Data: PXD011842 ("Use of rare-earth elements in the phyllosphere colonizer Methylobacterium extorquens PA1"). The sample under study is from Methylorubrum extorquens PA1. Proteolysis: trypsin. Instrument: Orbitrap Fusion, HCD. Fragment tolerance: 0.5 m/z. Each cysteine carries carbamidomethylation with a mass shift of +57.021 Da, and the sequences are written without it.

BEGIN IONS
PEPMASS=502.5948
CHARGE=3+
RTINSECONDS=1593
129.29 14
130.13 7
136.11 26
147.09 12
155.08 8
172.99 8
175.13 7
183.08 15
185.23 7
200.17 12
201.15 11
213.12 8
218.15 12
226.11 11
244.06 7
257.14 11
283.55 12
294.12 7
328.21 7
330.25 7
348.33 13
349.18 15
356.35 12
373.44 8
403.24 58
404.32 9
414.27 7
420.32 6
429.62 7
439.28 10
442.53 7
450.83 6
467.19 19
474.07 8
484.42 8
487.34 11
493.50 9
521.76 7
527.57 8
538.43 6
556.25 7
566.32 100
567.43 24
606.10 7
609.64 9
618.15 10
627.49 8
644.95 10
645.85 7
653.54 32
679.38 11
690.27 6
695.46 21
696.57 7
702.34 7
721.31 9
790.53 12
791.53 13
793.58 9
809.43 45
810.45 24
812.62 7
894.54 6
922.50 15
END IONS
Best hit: EAAGRVENIYGQAK
P(correct): 99%
Chemical formula: C64H104N20O22 | Monoisotopic mass: 1504.7634 Da | Mass error: -0.6 ppm | Share of listed intensity explained: 56% | Bonds covered: 9 of 13 | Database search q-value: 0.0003 | Order not fixed by the main ion series: E1-A2, G4-V6, G11-Q12
Fragment assignments:
immonium Y	136.11
y1	147.09
b2-H2O	183.08
y2-H2O	200.17
y2	218.15
a3	244.06
y3-H2O	328.21
b7-H2O^2+	348.33
y4	403.24
y4 13C	404.32
b8^2+	414.27
b5-H2O	467.19
y5	566.32
y5 13C	567.43
y11^2+	618.15
b12^2+	644.95
y12^2+	653.54
y6	679.38
y7	793.58
b8-H2O	809.43
b8-H2O 13C	810.45
y8	922.50